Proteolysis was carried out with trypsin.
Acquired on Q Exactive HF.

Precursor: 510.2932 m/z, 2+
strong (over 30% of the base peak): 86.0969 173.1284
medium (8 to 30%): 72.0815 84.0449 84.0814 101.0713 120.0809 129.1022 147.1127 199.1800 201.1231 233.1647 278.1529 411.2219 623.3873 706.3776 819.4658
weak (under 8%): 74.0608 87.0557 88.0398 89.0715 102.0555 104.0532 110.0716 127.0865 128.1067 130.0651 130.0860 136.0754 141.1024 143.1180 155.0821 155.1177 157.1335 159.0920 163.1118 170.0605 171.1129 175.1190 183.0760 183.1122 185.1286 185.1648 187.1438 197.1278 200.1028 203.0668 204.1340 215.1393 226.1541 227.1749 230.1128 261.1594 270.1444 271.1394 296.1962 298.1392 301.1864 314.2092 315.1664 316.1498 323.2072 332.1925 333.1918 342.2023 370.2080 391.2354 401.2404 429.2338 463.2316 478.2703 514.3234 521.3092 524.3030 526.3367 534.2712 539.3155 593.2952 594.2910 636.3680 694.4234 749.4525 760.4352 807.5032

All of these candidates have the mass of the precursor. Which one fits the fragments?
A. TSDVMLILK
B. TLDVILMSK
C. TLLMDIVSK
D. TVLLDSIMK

(D)

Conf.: confident, 99%
Annotated peaks: 147.11 (y(1)); 278.15 (y(2)); 391.24 (y(3)); 478.27 (y(4)); 593.30 (y(5)); 706.38 (y(6)); 819.47 (y(7)); 201.12 (b(2)); 314.21 (b(3)); 129.10 (y(1)-H2O); 130.09 (y(1)-NH3); 183.11 (b(2)-H2O); 296.20 (b(3)-H2O); 524.30 (b(5)-H2O); 74.06 (a(1)); 173.13 (a(2)); 199.18 (int LL-CO); 203.07 (int DS); 227.17 (int LL); 298.14 (int LDS-H2O); 316.15 (int LDS); 342.20 (int LLD); 429.23 (int LLDS); 72.08 (imm. V); 84.08 (imm. K-NH3); 86.10 (imm. L/I); 88.04 (imm. D); 104.05 (imm. M)